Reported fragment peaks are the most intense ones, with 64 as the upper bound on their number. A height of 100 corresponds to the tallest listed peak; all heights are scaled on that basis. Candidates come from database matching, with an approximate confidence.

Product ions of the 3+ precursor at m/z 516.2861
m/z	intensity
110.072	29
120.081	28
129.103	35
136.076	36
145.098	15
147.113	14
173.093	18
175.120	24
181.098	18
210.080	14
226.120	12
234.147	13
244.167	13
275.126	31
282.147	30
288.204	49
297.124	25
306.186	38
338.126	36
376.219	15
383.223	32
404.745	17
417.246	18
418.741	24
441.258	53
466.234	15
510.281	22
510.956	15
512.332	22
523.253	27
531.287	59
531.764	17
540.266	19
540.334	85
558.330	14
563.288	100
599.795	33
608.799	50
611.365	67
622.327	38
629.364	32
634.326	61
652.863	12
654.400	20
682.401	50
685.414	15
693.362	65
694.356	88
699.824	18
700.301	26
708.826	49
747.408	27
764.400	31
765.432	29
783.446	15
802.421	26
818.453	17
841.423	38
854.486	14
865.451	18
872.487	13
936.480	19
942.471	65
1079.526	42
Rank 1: RGLNVAATAAVM(ox)AASK
Estimated confidence: very strong, 99%
Lower-ranked matches: none close
PTMs: oxidation on M12
Elemental formula: C64H115N21O21S
Calculated mass: 1545.8297 Da
Intensity explained: 39%
Protein match: Receptor expression-enhancing protein 1 (REEP1, Q9H902)
Location: 124-139
Taxon: Homo sapiens
Measured neutral mass: 1545.836 Da
Stretches of unproven order: R1-N4
Peak assignments: 129.10 = y1-H2O, 147.11 = y1, 234.15 = y2, 306.19 = b6++, 376.22 = y4, 383.22 = b8-H2O++, 418.74 = b9-H2O++, 441.26 = b4, 510.28 = prec-H2O+++, 512.33 = a5, 523.25 = y5, 540.33 = b5, 558.33 = y6-CH4SO, 611.37 = b6, 622.33 = y6, 629.36 = y7-CH4SO, 682.40 = b7, 693.36 = y7, 764.40 = y8, 765.43 = b8-H2O, 783.45 = b8, 854.49 = b9, 865.45 = y9, 872.49 = y10-CH4SO, 936.48 = y10

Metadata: The sample material stems from Homo sapiens. Proteins were cut into peptides with trypsin. The fragments were produced by HCD.